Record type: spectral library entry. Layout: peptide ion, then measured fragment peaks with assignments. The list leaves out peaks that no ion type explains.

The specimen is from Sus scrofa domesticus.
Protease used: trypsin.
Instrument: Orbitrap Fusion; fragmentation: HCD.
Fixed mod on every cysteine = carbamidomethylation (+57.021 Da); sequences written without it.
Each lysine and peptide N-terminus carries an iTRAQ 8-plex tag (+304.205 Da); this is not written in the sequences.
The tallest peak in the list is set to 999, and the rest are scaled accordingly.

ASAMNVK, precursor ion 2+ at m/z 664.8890
348.248 123 a1
376.244 999 b1
435.282 73 a2
445.266 183 b2-H2O
451.313 791 y1
463.277 352 b2
506.319 134 a3
516.302 194 b3-H2O
534.314 538 b3
550.381 197 y2
751.406 75 a5
779.397 802 b5
795.467 138 y4
850.468 105 a6
866.502 99 y5
878.465 358 b6
953.533 229 y6
Probability: 0.95

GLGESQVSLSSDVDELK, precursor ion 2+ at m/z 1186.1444
362.229 592 b1
447.318 217 a2
451.313 999 y1
475.315 600 b2
532.334 124 b3
564.398 308 y2
661.374 258 b4
693.436 200 y3
858.464 114 b6-H2O
876.477 545 b6
907.528 177 y5
975.534 289 b7
1044.548 188 b8-H2O
1062.555 179 b8
1175.644 159 b9
1196.610 105 y8
1396.733 126 y10
Probability: 0.99

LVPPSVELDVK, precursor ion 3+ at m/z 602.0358
264.133 112 PPS-H2O internal
282.145 76 PPS internal
305.208 336 whole tag
390.297 99 a1
418.292 853 b1
451.314 823 y1
489.369 104 a2
517.361 999 b2
550.384 231 y2
665.411 185 y3
780.492 94 b5-H2O
Probability: 0.98

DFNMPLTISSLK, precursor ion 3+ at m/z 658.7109
173.129 52 IS-CO internal
183.150 173 PL-CO internal
187.144 161 LT-CO internal
201.124 33 IS internal
211.145 125 PL internal
215.140 74 LT internal
262.119 27 FN internal
294.182 434 PLT-H2O internal
312.192 152 PLT internal
420.235 333 b1
451.314 596 y1
539.308 41 a2
564.398 197 y2
567.304 140 b2
651.431 206 y3
653.348 61 a3
681.347 999 b3
720.455 31 y4-H2O
738.463 353 y4
784.393 231 a4
794.377 25 b4-H2O
812.388 874 b4
851.543 75 y5
909.439 39 b5
952.596 55 y6
994.530 33 a6
1022.524 105 b6
1105.563 141 b7-H2O
1123.571 42 b7
Probability: 0.99